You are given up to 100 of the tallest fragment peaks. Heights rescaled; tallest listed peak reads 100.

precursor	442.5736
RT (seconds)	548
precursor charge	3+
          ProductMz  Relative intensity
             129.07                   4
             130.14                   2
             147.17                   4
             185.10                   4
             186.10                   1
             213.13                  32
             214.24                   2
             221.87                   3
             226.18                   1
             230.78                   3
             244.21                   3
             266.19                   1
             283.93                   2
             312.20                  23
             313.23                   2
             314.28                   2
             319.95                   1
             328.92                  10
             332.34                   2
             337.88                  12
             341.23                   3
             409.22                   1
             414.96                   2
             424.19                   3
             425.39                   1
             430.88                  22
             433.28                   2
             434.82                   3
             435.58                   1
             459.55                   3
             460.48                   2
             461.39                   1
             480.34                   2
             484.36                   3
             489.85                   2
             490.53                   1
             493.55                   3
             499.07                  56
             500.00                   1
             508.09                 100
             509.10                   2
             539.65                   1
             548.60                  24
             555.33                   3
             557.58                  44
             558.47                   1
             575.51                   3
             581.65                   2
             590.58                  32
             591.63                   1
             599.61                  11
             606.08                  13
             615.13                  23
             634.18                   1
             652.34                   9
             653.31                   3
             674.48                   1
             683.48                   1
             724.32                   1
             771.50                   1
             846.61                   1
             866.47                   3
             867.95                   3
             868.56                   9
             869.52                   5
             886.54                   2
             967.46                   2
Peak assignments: 147.17: y1; 230.78: y4(2+); 575.51: y5; 674.48: y6; 337.88: y6(2+); 459.55: y9(2+); 508.09: y10(2+); 557.58: y11(2+); 615.13: y12(2+); 213.13: b2; 312.20: b3; 652.34: b7; 866.47: b9; 590.58: b12(2+); 314.28: y3-H2O; 328.92: y6-H2O(2+); 499.07: y10-H2O(2+); 548.60: y11-H2O(2+); 606.08: y12-H2O(2+); 185.10: a2; 653.31: b7 iso1
Leading candidate: PDVPAGDVDKGKK
Chance of being right: 0.99
Could also be: -
PTMs: none
Elemental formula: C57H96N16O20
Mass error: +0.2 ppm
Explained intensity: 76%
Cleavages seen: 8 of 12
Measured neutral mass: 1324.699 Da

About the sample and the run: The sample analysed here came from Magallana gigas. Sample conditions: material: gill mitochondria. Proteins were subjected to digestion with trypsin. Peptide fragmentation: CID. Fragment masses are of low resolution, good to about 0.5 m/z.